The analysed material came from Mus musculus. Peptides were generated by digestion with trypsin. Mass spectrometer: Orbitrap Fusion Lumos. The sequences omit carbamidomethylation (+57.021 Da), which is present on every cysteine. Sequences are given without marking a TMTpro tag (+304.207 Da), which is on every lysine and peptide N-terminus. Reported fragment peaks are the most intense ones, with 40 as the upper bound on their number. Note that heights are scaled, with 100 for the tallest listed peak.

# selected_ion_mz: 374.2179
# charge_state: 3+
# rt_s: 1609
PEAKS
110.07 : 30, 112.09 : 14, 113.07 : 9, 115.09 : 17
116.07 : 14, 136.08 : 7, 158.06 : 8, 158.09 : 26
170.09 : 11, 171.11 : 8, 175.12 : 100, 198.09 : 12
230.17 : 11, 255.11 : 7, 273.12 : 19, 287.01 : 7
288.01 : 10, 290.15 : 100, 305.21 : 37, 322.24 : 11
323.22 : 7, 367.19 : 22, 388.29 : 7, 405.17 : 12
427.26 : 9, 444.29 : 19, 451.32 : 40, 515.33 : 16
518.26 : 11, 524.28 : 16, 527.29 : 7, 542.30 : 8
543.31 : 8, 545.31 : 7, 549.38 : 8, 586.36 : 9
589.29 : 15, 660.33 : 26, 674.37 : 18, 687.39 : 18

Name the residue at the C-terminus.
Arginine, R.

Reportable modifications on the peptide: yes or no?
No modifications to list.

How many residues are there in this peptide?
The peptide has 7 residues.

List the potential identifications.
RAALDDR
Match confidence: confident

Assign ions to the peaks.
290.15: y2, 175.12: y1, 305.21: cleaved tag, 660.33: y6, 158.09: y1-NH3, 273.12: y2-NH3, 515.33: b2-NH3, 589.29: y5, 112.09: imm(R-NH3), 405.17: y3, 518.26: y4, 586.36: b3-NH3

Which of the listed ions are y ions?
y1, y2, y3, y4, y5 and y6.